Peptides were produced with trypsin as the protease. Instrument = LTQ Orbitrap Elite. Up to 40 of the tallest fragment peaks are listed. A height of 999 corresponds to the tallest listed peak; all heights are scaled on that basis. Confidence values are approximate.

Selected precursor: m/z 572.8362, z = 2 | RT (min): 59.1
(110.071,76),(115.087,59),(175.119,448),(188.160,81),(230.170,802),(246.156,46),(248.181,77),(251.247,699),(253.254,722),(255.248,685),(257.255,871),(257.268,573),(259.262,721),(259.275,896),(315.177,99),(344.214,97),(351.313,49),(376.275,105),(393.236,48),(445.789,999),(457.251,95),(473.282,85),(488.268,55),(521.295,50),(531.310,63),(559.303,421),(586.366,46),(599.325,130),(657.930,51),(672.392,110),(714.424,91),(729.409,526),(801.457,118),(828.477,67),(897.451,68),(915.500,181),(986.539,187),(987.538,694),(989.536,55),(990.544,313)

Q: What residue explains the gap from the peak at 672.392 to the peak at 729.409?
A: The difference is 57.017, which corresponds to glycine (G), residue mass 57.021.

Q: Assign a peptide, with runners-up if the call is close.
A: [TMT6plex]-NSGAIGVAAR
Match confidence: secure
Also possible: -

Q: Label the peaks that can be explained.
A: 230.170 = cleaved tag, 729.409 = b6, 175.119 = y1, 559.303 = b4, 801.457 = y9, 672.392 = b5, 344.214 = b1, 714.424 = y8, 473.282 = y5, 828.477 = b7, 531.310 = a4, 488.268 = b3, 586.366 = y6, 246.156 = y2

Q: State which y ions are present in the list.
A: y1, y2, y5, y6, y8 and y9.

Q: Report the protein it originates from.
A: C-1-tetrahydrofolate synthase, cytoplasmic (MGAL_10B025990, A0A8B6GBK5), residues 57 to 66.

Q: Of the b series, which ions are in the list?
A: b1, b3, b4, b5, b6 and b7.

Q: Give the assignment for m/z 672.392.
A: The signal at m/z 672.392 corresponds to b5, namely the first 5 residues (NSGAI), charge 1+.